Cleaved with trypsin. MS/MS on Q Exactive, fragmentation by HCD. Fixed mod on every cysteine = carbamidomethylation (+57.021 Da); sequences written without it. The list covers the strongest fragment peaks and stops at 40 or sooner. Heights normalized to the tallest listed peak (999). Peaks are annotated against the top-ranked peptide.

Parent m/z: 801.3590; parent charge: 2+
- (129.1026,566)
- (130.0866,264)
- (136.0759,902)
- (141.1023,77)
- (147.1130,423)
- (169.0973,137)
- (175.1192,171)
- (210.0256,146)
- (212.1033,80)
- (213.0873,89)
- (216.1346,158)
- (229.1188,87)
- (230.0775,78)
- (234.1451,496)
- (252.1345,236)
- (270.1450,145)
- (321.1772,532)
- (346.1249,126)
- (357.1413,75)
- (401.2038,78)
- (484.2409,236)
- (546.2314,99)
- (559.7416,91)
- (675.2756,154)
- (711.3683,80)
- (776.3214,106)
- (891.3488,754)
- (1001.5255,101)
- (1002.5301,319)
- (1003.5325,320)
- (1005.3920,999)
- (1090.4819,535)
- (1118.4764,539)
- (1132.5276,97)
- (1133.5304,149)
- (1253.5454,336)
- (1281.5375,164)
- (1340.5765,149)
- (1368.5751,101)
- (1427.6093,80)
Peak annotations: 129.10 [y1-H2O]; 130.09 [y1-NH3]; 136.08 [immonium Y]; 147.11 [y1]; 216.13 [y2-H2O]; 230.08 [internal DN]; 234.15 [y2]; 321.18 [y3]; 346.12 [internal DET]; 484.24 [y4]; 546.23 [b4]; 559.74 [b9^2+]; 675.28 [b5]; 711.37 [y6]; 776.32 [b6]; 891.35 [b7]; 1005.39 [b8]; 1090.48 [a9]; 1118.48 [b9]; 1253.55 [a10]; 1281.54 [b10]; 1340.58 [a11]; 1368.58 [b11]
Peptide call: (-17.03)-QYRDETDNLYSSK
Probability correct: 0.99
Mods: cyclisation to pyroglutamate on the N-terminus
Molecular formula: C68H100N18O27
Error: +1.8 ppm
Matched intensity: 77%
Bonds covered: 9 of 12
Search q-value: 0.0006
Stretches of unproven order: Q1-D4